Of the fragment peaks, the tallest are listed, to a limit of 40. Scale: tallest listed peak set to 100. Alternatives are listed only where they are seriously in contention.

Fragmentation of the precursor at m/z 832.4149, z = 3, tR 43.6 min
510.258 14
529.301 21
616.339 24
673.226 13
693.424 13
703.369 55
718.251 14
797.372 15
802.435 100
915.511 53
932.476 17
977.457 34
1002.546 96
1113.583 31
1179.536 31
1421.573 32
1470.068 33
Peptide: LTQQEFTEMAWQSIVSSPDVAK, fairly high, 90%
Mods: none
Elemental formula: C110H171N27O37S
Matched intensity: 75%
Observed mass: 2494.223 Da
Order not fixed by the main ion series: L1-E8, M9-A10, W11-Q12, P18-K22
Matched peaks: y5+ 529.301, y6+ 616.339, y7+ 703.369, y8+ 802.435, y9+ 915.511, y10+ 1002.546, b8+ 977.457, b10+ 1179.536, y11-NH3+ 1113.583

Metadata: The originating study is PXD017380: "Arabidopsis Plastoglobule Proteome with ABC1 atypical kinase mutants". The biological material was derived from Arabidopsis thaliana. Recorded for this sample: strain: Col-0; time: 2.5 weeks growth; medium: soil, 16 hour photoperiod. Digestion: trypsin. The experiment used Q Exactive as its mass spectrometer.